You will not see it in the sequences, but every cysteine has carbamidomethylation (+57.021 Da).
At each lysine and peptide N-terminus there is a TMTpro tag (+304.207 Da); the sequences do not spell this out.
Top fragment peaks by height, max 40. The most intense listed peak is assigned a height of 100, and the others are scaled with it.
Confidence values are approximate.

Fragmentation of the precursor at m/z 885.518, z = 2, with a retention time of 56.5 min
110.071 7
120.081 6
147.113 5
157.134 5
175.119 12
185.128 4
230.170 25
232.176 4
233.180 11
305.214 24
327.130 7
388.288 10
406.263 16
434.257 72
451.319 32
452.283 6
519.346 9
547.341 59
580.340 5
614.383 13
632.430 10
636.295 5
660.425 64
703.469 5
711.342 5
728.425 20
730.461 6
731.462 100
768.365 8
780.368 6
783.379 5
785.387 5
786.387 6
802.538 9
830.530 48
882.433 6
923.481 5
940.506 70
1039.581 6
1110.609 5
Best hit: ELLAVPDNYK [99%]
Mods: only the fixed ones
Chemical formula: C69[13C]14H134N14[15N]4O23
Theoretical neutral mass: 1769.0220 Da
Bond coverage: 8 of 9
Source protein: Phosphoserine aminotransferase (PSAT1, Q9Y617)
Organism: Homo sapiens
Neutral mass: 1769.021 Da
Residues the ladder does not order: P6-D7
Matched peaks: int(LA-CO) at 157.13, int(LA) at 185.13, intact tag at 305.21, int(PDN) at 327.13, a1+ at 406.26, b1+ at 434.26, y1+ at 451.32, a2+ at 519.35, b2+ at 547.34, y2+ at 614.38, a3+ at 632.43, b3+ at 660.43, a4+ at 703.47, y3+ at 728.43, b4+ at 731.46, a5+ at 802.54, b5+ at 830.53, y5-NH3+ at 923.48, y5+ at 940.51, y6+ at 1039.58, y7+ at 1110.61

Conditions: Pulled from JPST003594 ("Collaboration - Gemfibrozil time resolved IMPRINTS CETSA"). Origin (species): Homo sapiens. Conditions of this sample: strain: PC3; fraction: 12. The proteins had been digested by trypsin. Peptides were fragmented with HCD and the spectra were recorded on Q Exactive.